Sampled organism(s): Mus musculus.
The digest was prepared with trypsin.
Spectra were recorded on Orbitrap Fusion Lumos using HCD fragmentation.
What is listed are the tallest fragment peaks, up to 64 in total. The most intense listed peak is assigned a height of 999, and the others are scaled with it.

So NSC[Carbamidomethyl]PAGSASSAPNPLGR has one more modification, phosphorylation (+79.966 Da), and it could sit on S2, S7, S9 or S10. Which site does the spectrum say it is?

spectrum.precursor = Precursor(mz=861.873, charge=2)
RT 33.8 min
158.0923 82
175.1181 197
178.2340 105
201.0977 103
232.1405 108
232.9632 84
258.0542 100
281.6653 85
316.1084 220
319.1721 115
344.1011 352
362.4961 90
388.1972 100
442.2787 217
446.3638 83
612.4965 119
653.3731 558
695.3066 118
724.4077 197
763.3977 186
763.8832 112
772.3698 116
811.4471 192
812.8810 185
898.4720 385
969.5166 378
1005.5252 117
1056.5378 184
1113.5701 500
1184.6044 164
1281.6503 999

Site = S2; peptide = NS[Phospho]C[Carbamidomethyl]PAGSASSAPNPLGR. Compatible with y11 at 1056.5378, y12 at 1113.5701 and y14 at 1281.6503: S2. Not compatible: S7. For y9 at 898.4720, y12 at 1113.5701 and y14 at 1281.6503, S2 gives a match and placement on S9 gives none. S2 fits y9 at 898.4720, y12 at 1113.5701 and y14 at 1281.6503; the alternative, S10, fails to.

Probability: 99%
Ions assigned:
* 158.0923 = y1-NH3
* 175.1181 = y1
* 232.1405 = y2
* 344.1011 = b3-H3PO4
* 442.2787 = y4
* 653.3731 = y6
* 724.4077 = y7
* 811.4471 = y8
* 812.8810 = precursor-H3PO4(2+)
* 898.4720 = y9
* 969.5166 = y10
* 1056.5378 = y11
* 1113.5701 = y12
* 1184.6044 = y13
* 1281.6503 = y14